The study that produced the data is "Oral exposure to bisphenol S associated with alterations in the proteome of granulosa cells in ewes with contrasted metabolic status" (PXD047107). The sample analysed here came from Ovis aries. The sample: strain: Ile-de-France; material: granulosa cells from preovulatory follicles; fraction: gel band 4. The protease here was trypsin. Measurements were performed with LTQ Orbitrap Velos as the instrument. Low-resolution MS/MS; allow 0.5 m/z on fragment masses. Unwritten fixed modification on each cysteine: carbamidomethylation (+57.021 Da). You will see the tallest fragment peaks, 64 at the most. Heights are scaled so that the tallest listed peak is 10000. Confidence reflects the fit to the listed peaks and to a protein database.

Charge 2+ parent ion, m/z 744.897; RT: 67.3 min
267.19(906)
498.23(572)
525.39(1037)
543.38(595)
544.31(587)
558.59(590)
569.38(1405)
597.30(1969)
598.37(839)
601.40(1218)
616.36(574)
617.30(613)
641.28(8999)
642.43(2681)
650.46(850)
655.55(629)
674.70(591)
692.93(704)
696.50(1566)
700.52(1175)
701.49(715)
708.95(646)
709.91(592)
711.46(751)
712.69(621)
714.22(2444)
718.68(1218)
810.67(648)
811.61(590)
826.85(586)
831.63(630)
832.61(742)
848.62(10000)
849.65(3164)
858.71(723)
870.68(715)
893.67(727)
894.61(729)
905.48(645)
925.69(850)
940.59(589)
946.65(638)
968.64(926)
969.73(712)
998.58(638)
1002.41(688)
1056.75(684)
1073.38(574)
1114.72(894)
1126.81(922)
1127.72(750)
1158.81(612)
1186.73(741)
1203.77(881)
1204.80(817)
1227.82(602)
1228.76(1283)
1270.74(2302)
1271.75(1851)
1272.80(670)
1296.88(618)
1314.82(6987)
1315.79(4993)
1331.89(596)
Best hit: TVTAMDVVYALKR and a sodium ion in place of a proton (+21.982 Da), position not fixed by the fragments
Probability correct: 90%
Protein match: Histone H4 (JEQ12_000786, A0A836CVN3)
Protein's organism: Ovis aries
Annotated peaks:
- 848.62: y7
- 641.28: b6
- 1314.82: b12
- 1315.79: b12 M+1
- 849.65: y7 M+1
- 642.43: b6 M+1
- 1270.74: y11-H2O
- 1271.75: y11-H2O M+1
- 968.64: y8-NH3
- 650.46: y5
- 1186.73: b11
- 969.73: y8-NH3 M+1
- 1002.41: b9
- 831.63: y7-NH3
- 1296.88: b12-H2O
- 1073.38: b10